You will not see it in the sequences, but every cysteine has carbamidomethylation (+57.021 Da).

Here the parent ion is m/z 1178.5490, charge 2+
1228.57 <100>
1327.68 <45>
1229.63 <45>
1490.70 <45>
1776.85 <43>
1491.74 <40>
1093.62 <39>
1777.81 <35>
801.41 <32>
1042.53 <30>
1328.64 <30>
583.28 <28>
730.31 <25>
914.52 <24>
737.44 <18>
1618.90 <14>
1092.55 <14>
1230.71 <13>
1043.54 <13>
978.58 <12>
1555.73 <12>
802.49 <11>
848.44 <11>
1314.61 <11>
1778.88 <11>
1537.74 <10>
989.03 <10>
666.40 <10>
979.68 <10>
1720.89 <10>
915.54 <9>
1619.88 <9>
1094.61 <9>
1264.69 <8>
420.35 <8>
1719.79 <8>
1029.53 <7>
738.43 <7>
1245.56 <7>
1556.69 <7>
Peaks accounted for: 420.35 y4, 583.28 y5 +Y, 730.31 y6 +M(ox), 801.41 y7 +A, 914.52 y8 +L, 1042.53 y9 +Q, 1228.57 y11 +AD, 1327.68 y12 +V, 1490.70 y13 +Y, 1618.90 y14 +Q, 1719.79 y15 +T, 1776.85 y16 +G, 989.03 y18(2+) +SI, 1029.53 b9, 1314.61 b12 +VAD, 1555.73 b14 +QL, 848.44 b8-H2O, 1537.74 b14-H2O, 802.49 y7 13C, 915.54 y8 13C, 1043.54 y9 13C, 1229.63 y11 13C, 1328.64 y12 13C, 1491.74 y13 13C, 1556.69 b14 13C, 1619.88 y14 13C, 1720.89 y15 13C, 1777.81 y16 13C
Top candidate: YTDSIGTQYVADQLAM(ox)YASSR 0.99
PTMs: oxidation on M16 | Elemental formula: C101H154N26O37S | Error: +6.2 ppm | Intensity explained: 81% | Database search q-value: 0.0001 | Taxon: Bdellovibrio bacteriovorus | Measured neutral mass: 2355.083 Da

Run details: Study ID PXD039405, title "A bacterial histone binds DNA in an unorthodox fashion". Conditions of this sample: organism: Bdellovibrio bacteriovorus; material: cells; extract: sucrose gradient top fraction (soluble cytosolic proteins); method: LTQ Orbitrap Velos, CID, 120 min stepped gradient. For digestion, trypsin was used. Fragmentation used: CID. Expect fragment mass errors of up to 0.5 m/z.